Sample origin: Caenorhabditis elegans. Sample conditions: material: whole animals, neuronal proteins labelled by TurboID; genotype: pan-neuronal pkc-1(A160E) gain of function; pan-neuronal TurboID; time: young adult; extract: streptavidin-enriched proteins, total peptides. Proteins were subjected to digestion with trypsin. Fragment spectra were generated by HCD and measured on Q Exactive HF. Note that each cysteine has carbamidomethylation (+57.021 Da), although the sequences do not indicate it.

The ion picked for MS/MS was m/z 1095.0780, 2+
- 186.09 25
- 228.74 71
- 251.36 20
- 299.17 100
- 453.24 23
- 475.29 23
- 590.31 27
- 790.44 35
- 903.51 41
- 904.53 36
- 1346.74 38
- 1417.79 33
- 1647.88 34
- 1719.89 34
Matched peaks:
186.09 → b2
299.17 → b3
453.24 → b5-H2O
475.29 → y4
590.31 → y5
790.44 → y7
903.51 → y8
1346.74 → y12
1417.79 → y13
1647.88 → y15
First choice: NAITAATEAACLVLSIDQTVK, 0.90
PTMs: only the fixed ones
Molecular formula: C93H161N25O33S
Monoisotopic mass: 2188.1409 Da
Error: +0.2 ppm
From protein: T-complex protein 1 subunit eta (cct-7, Q9TZS5)
Protein positions: 499-519
Observed mass: 2188.141 Da
Stretches of unproven order: N1-A2, T4-A6, T7-E8, A10-V13, S15-I16, Q18-K21